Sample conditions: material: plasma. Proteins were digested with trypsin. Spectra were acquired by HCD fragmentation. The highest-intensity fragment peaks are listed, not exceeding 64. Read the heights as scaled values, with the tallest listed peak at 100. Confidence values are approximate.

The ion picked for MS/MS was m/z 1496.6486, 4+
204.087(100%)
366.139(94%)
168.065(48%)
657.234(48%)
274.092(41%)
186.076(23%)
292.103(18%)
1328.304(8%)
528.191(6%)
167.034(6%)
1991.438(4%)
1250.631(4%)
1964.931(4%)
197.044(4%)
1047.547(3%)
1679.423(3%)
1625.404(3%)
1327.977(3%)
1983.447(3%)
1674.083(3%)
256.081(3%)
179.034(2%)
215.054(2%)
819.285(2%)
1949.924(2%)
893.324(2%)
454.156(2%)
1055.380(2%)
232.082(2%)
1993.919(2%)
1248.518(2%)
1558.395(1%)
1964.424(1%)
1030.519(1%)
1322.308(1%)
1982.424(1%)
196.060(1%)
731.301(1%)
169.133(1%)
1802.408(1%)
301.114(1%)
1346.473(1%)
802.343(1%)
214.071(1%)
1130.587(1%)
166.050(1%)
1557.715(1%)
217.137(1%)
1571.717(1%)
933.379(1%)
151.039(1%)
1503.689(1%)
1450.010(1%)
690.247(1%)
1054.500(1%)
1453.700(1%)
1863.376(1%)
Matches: unidentified